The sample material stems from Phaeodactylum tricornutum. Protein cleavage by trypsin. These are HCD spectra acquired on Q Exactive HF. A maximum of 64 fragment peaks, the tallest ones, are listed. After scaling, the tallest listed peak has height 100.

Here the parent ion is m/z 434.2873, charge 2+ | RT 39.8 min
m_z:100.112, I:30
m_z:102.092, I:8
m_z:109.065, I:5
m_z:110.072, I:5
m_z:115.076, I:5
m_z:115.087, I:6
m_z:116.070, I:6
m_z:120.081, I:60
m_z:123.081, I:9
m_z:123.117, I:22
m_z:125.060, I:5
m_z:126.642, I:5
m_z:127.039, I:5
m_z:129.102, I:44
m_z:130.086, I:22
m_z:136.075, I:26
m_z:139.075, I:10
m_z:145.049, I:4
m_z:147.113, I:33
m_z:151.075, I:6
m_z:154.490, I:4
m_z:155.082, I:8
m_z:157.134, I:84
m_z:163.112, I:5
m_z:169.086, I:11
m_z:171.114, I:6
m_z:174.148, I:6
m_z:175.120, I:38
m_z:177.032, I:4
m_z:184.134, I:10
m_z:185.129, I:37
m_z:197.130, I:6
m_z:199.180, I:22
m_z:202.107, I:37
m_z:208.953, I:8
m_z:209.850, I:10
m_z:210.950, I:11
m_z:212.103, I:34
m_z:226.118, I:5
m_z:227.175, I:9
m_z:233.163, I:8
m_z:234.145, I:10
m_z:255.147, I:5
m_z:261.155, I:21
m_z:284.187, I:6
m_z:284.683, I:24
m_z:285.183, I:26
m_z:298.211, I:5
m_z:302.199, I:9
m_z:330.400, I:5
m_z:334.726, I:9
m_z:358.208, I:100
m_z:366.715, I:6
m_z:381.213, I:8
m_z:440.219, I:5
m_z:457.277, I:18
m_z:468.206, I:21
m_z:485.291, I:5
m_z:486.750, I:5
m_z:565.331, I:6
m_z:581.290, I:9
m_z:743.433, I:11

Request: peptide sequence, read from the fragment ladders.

The uncharged mass of the precursor at m/z 434.2873 (2+) is 866.560 Da.

y series, C-terminal end first, starting from the mass of water plus a proton (19.018):
y1 147.113: +128.095 = K
y2 261.155: +114.042 = N
y3 358.208: +97.053 = P
y4 457.277: +99.069 = V
Final y -> MH+: 410.29 = unidentified residues

Starting from a proton (1.007), the b series reads from the N-terminus:
b2 185.129: +184.122 = possibly A + L/I (order not shown)
b3 298.211: +113.082 = L/I

Given the precursor mass, the b ion at 298.211 and the y ion at 457.277 break bonds that are 113.09 apart: L/I

These steps get as far as [184.122]LLVPNK, leaving the gaps open. Any L could be I.

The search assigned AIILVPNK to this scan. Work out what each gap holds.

184.122 Da is AI, whose residues add up to 184.121.
Its calculated mass is 866.559 Da, and the precursor gives 866.560.

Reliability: 99%
Fragment ions: {"147.113": "y1", "261.155": "y2", "358.208": "y3", "457.277": "y4", "185.129": "b2", "298.211": "b3", "129.102": "y1-18", "130.086": "y1-17", "157.134": "a2"}